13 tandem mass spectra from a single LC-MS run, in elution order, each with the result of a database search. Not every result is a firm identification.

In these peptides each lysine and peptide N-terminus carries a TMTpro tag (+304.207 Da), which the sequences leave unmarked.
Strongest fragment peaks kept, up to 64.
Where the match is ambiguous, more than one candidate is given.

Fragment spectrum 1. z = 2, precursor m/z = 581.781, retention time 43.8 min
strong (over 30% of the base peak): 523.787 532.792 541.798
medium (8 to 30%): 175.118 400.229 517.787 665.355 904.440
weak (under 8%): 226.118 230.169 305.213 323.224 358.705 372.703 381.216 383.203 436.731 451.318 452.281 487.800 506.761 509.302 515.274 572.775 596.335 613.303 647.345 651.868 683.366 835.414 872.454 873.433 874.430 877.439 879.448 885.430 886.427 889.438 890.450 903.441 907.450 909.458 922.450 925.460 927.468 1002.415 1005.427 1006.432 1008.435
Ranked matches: {"FGSS[Phospho]PQR": "95%"}
What each peak is:
  532.79 p-H3PO4++
  400.23 y3+
  665.36 b4-H3PO4+
  175.12 y1+
  509.30 b2+
  452.28 b1+
  572.78 p-H2O++
  305.21 whole tag
  383.20 y3-NH3+
  613.30 y6-H3PO4+
  596.34 b3+
  226.12 int(PQ)

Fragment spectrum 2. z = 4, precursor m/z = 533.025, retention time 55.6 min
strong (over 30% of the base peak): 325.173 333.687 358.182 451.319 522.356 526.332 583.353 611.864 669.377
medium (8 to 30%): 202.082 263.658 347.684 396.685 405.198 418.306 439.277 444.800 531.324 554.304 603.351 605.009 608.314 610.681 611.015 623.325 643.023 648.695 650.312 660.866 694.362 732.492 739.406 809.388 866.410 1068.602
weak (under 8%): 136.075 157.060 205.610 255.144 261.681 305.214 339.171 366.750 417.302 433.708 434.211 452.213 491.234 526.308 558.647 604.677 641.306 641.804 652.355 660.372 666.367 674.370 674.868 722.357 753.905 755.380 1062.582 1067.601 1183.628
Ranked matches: {"M[Oxidation]ADRGGPAEAPSPRGSPR": "25%", "IGSGVERMGAGMGFGLER picked at isotope +1": "25%", "anything else": "50%"}
The evidence is split between these peptides.
What each peak is for the first candidate:
  669.38 y6+
  652.36 y6-NH3+
  305.21 whole tag
  722.36 b12-NH3++
  255.14 y2-NH3+

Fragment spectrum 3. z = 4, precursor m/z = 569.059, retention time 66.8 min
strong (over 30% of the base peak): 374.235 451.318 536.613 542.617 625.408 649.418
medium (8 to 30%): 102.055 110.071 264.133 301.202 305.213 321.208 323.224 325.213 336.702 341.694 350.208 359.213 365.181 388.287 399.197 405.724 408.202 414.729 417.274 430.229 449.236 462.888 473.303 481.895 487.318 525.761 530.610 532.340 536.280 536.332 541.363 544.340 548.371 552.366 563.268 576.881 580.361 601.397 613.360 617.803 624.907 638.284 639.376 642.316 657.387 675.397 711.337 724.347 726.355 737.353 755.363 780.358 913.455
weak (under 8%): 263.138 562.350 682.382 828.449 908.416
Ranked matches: {"S[Phospho]VAS[Phospho]SQPAKPTK": "80%", "S[Phospho]VASS[Phospho]QPAKPTK": "20%"}
Localization is not certain.
What each peak is for the first candidate:
  625.41 y6++
  649.42 y3+
  451.32 y1+
  601.40 int(PAK)
  305.21 whole tag
  473.30 b2-H3PO4+
  541.36 y4++
  325.21 y3++
  711.34 b4-H3PO4+
  544.34 b3-H3PO4+
  552.37 y2+
  642.32 b3+
  417.27 y6+++
  576.88 y5++

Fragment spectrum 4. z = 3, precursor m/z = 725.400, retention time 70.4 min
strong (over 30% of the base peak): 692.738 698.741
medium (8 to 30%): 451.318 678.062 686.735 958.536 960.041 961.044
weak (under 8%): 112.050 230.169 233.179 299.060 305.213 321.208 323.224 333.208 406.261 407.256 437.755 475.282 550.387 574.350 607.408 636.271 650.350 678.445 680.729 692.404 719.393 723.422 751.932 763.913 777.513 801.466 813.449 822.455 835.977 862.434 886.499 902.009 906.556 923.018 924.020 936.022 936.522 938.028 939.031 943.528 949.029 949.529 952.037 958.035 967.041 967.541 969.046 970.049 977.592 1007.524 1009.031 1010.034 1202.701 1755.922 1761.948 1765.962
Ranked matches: {"TS[Phospho]VGSRPQAEVAGVK": "99%"}
What each peak is:
  692.74 p-H3PO4+++
  451.32 y1+
  801.47 y13++
  607.41 y3+
  678.45 y4+
  475.28 b2-H3PO4+
  719.39 p-H2O+++
  305.21 whole tag
  1202.70 y9+
  751.93 y12++
  437.76 b6-H3PO4++
  777.51 y5+
  650.35 b10-H3PO4++
  813.45 b14-H3PO4++
  406.26 b1+
  835.98 y14-H3PO4++
  574.35 b3-H3PO4+
  763.91 b13-H3PO4++
  723.42 y11++
  977.59 y7+
  550.39 y2+
  906.56 y6+
  862.43 b14++

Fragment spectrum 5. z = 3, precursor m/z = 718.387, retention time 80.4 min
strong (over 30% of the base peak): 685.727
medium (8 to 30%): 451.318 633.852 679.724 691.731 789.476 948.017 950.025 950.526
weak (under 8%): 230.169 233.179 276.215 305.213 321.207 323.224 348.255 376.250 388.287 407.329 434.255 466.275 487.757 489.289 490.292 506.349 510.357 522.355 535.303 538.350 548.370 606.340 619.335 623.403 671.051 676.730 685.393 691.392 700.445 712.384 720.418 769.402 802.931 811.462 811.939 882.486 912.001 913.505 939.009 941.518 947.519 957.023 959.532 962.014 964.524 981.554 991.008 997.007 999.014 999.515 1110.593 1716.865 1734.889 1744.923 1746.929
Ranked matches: {"ETAYIVERPS[Phospho]TAK": "98%"}
What each peak is:
  685.73 p-H3PO4+++
  451.32 y1+
  633.85 b8++
  789.48 y5-H3PO4+
  769.40 b4+
  305.21 whole tag
  882.49 b5+
  623.40 y3+
  434.26 b1+
  522.36 y2+
  811.46 y12-H3PO4++
  981.55 b6+
  606.34 b3+
  1110.59 b7+
  535.30 b2+
  712.38 p-H2O+++
  802.93 b12-H3PO4++

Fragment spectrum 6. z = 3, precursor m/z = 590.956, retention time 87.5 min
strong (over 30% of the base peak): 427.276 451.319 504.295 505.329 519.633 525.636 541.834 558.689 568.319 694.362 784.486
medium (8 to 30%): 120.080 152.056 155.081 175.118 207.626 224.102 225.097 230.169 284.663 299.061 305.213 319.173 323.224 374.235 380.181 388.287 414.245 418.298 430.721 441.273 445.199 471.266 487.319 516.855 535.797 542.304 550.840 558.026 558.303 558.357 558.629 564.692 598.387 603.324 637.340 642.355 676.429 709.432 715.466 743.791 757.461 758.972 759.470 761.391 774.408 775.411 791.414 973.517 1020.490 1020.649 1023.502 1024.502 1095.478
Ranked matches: {"LSPLS[Phospho]PGS[Phospho]PGPAAR": "99%"}
What each peak is:
  505.33 b2+
  568.32 y6+
  694.36 y8-H3PO4+
  784.49 b5-H3PO4+
  418.30 b1+
  414.25 y4+
  175.12 y1+
  319.17 y7-H3PO4++
  487.32 b2-H2O+
  445.20 y9++
  305.21 whole tag
  471.27 y5+
  637.34 y7-H3PO4+
  715.47 b4+
  791.41 y9-H3PO4+
  284.66 y6++
  207.63 y4++

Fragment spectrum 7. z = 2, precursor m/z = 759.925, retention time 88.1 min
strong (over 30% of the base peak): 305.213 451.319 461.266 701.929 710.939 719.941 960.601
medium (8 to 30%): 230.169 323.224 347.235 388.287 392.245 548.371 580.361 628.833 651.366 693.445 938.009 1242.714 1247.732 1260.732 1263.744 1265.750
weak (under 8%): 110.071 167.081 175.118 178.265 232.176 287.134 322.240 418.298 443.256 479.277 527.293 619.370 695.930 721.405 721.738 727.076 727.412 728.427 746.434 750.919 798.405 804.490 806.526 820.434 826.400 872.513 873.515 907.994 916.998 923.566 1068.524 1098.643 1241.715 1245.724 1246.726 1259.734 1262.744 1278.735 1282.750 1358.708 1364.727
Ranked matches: {"SS[Phospho]PGILEK": "98%"}
What each peak is:
  710.94 p-H3PO4++
  461.27 b2-H3PO4+
  960.60 y6+
  451.32 y1+
  305.21 whole tag
  693.45 y3+
  392.25 b1+
  580.36 y2+
  750.92 p-H2O++
  826.40 b5+
  806.53 y4+
  728.43 b5-H3PO4+
  798.41 a5+
  1068.52 b7+

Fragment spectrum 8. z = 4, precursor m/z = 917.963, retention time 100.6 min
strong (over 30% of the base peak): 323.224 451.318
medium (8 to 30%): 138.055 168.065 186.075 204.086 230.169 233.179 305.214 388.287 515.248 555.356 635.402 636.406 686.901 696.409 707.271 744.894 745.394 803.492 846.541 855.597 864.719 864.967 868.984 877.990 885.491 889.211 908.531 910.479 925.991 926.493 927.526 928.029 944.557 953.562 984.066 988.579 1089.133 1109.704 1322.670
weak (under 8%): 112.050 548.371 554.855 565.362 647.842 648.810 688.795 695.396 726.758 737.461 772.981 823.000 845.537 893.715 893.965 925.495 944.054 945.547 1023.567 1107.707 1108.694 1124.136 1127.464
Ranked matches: {"TSS[Phospho]DHTNPTS[Phospho]PLLVKPSDLSEENK": "25%", "TSSDHT[Phospho]NPTS[Phospho]PLLVKPSDLSEENK": "25%", "TS[Phospho]SDHTNPTS[Phospho]PLLVKPSDLSEENK": "20%", "T[Phospho]SSDHTNPTS[Phospho]PLLVKPSDLSEENK": "15%", "anything else": "15%"}
Localization is not certain.
What each peak is for the first candidate:
  451.32 y1+
  1322.67 y9+
  868.98 y10-H2O++
  877.99 y10++
  305.21 whole tag
  1089.13 y14++
  928.03 y11++ 13C
  515.25 b7-H3PO4++
  927.53 y11++
  855.60 int(PLLVK)
  910.48 y5+
  984.07 y12++
  1127.46 b7+
  1023.57 y6+
  565.36 y2+

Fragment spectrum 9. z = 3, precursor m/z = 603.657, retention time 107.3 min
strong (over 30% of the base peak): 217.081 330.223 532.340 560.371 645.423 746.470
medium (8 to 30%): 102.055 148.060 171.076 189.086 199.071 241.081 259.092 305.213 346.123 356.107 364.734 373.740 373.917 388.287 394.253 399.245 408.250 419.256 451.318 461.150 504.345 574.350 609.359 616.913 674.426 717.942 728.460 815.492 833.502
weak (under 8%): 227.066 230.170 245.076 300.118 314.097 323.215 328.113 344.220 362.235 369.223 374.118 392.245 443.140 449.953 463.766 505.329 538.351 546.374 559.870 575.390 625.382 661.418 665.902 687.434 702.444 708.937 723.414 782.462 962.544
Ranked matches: {"SIS[Phospho]LKLDSEE": "95%"}
What each peak is:
  560.37 b5-H3PO4++
  674.43 b7-H3PO4++
  616.91 b6-H3PO4++
  259.09 y2-H2O+
  609.36 b5++
  148.06 y1+
  102.06 imm(E)
  461.15 y4-H2O+
  305.21 whole tag
  717.94 b8-H3PO4++
  574.35 b3-H3PO4+
  346.12 y3-H2O+
  392.25 b1+
  723.41 b7++
  665.90 b6++
  782.46 b9-H3PO4++
  687.43 b4-H3PO4+
  661.42 int(KLD)
  505.33 b2+

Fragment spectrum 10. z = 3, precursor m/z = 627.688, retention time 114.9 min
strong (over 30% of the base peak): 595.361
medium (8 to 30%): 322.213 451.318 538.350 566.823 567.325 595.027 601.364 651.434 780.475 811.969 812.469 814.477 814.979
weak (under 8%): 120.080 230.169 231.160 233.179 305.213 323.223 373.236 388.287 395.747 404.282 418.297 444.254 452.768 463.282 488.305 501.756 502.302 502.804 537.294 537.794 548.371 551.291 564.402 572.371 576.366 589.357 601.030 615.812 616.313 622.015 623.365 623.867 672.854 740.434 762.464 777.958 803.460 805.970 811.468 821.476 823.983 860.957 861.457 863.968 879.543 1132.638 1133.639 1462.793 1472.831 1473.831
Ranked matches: {"RLS[Phospho]FNVELSK": "95%"}
What each peak is:
  595.03 p-H3PO4+++
  538.35 y2+
  451.32 y1+
  651.43 y3+
  322.21 b3-H3PO4++
  780.48 y4+
  567.33 b7-H3PO4++ 13C
  566.82 b7-H3PO4++
  305.21 whole tag
  452.77 b5-H3PO4++
  501.76 b5++
  622.02 p-NH3+++
  616.31 b7++ 13C
  615.81 b7++
  551.29 b6++
  879.54 y5+
  120.08 imm(F)
  1133.64 b7-H3PO4+ 13C
  762.46 y4-H2O+
  502.80 b6-H3PO4++ 13C
  623.37 b8-H3PO4++
  231.16 b1++
  395.75 b4-H3PO4++
  1132.64 b7-H3PO4+
  502.30 b6-H3PO4++

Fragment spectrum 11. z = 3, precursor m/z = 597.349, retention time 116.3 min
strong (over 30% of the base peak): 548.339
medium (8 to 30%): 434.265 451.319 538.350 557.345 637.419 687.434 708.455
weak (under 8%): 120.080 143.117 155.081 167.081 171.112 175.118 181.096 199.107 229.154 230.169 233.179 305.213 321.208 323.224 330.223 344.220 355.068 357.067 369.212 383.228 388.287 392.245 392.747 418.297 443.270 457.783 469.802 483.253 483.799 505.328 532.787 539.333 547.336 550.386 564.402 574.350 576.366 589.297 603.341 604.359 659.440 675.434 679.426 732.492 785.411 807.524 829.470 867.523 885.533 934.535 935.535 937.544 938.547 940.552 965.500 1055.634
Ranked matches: {"TVS[Phospho]LPTVAVSK": "98%"}
What each peak is:
  538.35 y2+
  687.43 b4-H3PO4+
  451.32 y1+
  637.42 y3+
  708.46 y4+
  574.35 b3-H3PO4+
  965.50 b6-H2O+
  785.41 b4+
  305.21 whole tag
  885.53 b6-H3PO4+
  505.33 b2+
  807.52 y5+
  369.21 int(PTVA)
  1055.63 b8-H3PO4+

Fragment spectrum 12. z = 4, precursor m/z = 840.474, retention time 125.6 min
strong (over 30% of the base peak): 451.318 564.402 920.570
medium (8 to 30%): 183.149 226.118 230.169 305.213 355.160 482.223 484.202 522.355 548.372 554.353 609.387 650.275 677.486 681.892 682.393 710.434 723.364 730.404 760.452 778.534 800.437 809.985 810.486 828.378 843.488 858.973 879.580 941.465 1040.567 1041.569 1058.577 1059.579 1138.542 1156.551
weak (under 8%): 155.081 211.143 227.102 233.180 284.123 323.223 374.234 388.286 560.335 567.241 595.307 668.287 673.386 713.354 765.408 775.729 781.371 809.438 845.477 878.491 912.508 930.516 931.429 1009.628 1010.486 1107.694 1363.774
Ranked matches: {"SSIKT[Phospho]PESVVPTGPELQPLTSAK": "45%", "S[Phospho]SIKTPESVVPTGPELQPLTSAK": "30%", "SS[Phospho]IKTPESVVPTGPELQPLTSAK": "10%"}
Localization is not certain.
What each peak is for the first candidate:
  451.32 y1+
  920.57 y6+
  858.97 b10++
  609.39 y3+
  554.35 b5-H3PO4++
  710.43 y4+
  522.36 y2+
  305.21 whole tag
  810.49 b10-H3PO4++ 13C
  809.99 b10-H3PO4++
  760.45 b9-H3PO4++
  482.22 int(PTGPE)
  800.44 b9-H2O++
  1107.69 b5-H3PO4+
  809.44 b9++
  284.12 int(GPE)
  595.31 int(PTGPEL)

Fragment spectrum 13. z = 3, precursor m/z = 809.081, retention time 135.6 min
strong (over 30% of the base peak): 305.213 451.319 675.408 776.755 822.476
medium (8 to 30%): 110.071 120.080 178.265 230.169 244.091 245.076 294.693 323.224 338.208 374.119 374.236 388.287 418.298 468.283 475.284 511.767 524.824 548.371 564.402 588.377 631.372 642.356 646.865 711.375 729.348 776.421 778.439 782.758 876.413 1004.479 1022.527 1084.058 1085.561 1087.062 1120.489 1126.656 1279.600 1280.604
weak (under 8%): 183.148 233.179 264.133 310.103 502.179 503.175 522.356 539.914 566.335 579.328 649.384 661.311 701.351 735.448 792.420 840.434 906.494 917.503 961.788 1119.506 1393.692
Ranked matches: {"S[Phospho]TGVFQDEELLFSHK": "85%", "ST[Phospho]GVFQDEELLFSHK": "15%"}
Localization is not certain.
What each peak is for the first candidate:
  451.32 y1+
  675.41 y3+
  822.48 y4+
  305.21 whole tag
  729.35 b4+
  120.08 imm(F)
  631.37 b4-H3PO4+
  338.21 y3++
  588.38 y2+
  876.41 b5+
  778.44 b5-H3PO4+
  294.69 y2++
  110.07 imm(H)
  776.42 p-H3PO4+++
  711.38 y9++
  374.12 int(DEE)
  468.28 y5++
  245.08 int(DE)
  244.09 int(QD)
  1280.60 b9-H3PO4+ 13C
  475.28 b2-H3PO4+
  524.82 y6++
  1279.60 b9-H3PO4+
  1004.48 b6+
  502.18 int(QDEE)
  701.35 a4+
  906.49 b6-H3PO4+
  1119.51 b7+
  840.43 y11-NH3++

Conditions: Experimental condition: fraction: 1. Digestion protease: trypsin. How were the ions fragmented? By HCD.